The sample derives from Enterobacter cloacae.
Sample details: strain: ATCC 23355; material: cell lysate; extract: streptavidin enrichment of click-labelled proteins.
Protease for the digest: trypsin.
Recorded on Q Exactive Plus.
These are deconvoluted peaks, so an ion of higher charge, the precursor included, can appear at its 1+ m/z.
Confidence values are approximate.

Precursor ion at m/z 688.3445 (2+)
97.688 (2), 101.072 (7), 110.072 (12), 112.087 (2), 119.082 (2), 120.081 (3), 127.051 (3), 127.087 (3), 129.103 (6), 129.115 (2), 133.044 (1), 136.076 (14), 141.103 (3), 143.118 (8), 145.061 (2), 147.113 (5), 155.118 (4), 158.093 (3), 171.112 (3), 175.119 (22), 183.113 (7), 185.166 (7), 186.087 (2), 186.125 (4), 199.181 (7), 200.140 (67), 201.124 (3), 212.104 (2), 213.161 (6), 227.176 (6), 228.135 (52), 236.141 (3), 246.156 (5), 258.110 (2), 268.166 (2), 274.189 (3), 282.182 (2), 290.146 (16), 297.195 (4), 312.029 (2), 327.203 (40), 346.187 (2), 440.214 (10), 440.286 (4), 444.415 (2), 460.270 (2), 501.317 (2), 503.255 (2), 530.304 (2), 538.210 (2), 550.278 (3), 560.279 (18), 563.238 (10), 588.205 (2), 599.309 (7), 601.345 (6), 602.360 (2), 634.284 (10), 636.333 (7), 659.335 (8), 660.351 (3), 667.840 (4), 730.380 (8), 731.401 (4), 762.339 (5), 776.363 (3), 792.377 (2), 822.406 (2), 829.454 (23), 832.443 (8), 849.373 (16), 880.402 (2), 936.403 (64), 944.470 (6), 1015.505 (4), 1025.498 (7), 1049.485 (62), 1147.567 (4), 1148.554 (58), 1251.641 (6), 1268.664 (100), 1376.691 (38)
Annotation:
m/z 175.119: y1+ +R
m/z 290.146: y2+ +D
m/z 563.238: y5+ +GTD
m/z 634.284: y6+ +A
m/z 762.339: y7+ +Q
m/z 849.373: y8+ +S
m/z 936.403: y9+ +S
m/z 1049.485: y10+ +I
m/z 1148.554: y11+ +V
m/z 228.135: b2+ +NI
m/z 327.203: b3+ +V
m/z 440.286: b4+ +I
m/z 158.093: y1-NH3+
m/z 200.140: a2+
m/z 183.113: internal IS-H2O
m/z 185.166: internal IV-CO
m/z 201.124: internal IS
m/z 213.161: internal IV
m/z 101.072: imm. Q
m/z 112.087: imm. R-NH3
m/z 129.115: imm. R
Match: NIVISSQAGTDDR, confident, 99%
Monoisotopic mass: 1374.6739 Da
Matched intensity: 53%
Backbone bonds with an ion: 9 of 12
Protein: Dihydrofolate reductase (folA, A0A7H8UA14)
Position in protein: 59-71
Taxon: Enterobacter cloacae
Observed mass: 1374.674 Da
Residues the ladder does not order: N1-I2, G9-D11